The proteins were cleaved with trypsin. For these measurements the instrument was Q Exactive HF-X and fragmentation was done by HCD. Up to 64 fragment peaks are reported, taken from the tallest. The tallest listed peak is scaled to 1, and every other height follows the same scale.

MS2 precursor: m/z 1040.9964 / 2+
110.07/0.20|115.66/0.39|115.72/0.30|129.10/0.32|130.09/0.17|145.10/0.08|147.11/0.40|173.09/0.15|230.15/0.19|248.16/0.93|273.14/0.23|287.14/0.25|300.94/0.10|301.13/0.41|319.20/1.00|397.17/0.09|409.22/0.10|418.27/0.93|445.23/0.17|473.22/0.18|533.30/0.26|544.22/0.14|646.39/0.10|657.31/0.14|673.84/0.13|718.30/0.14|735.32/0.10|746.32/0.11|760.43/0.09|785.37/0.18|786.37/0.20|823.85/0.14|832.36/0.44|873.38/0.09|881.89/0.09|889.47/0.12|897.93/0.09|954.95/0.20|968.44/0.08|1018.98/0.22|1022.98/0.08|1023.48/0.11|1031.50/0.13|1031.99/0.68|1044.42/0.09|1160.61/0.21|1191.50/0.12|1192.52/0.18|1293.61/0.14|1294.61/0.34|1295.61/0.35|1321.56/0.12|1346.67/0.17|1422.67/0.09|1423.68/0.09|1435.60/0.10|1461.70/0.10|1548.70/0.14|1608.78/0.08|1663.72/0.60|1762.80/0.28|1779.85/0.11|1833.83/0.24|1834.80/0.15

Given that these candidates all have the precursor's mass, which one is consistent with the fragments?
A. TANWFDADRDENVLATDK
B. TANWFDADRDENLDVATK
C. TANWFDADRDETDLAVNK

B (TANWFDADRDENLDVATK). Series b and y, matched ions: 18 for A, 28 for B and 15 for C.

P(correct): 99%
Peak assignments:
- y1-H2O, 129.10
- y1-NH3, 130.09
- a2, 145.10
- y1, 147.11
- b2, 173.09
- y2-H2O, 230.15
- y2, 248.16
- b3, 287.14
- y3, 319.20
- y4, 418.27
- a4, 445.23
- b4, 473.22
- y5, 533.30
- y6, 646.39
- y12^2, 673.84
- b12^2, 718.30
- b6, 735.32
- y7, 760.43
- b14-NH3^2, 823.85
- b14^2, 832.36
- b15-NH3^2, 873.38
- b15^2, 881.89
- y8, 889.47
- y15^2, 897.93
- y16^2, 954.95
- prec-H2O^2, 1031.99
- y10, 1160.61
- b10, 1192.52
- b11, 1321.56
- y12, 1346.67
- b12, 1435.60
- y13, 1461.70
- b13, 1548.70
- y14, 1608.78
- b14, 1663.72
- b15, 1762.80
- b16, 1833.83
Probable co-eluting peptide: HYNEIQPVELTDDDFSR/2 at m/z 1039.49, with b2 301.13, y3 409.22, b4 544.22, b5 657.31, b6 785.37, y8 968.44, y11 1293.61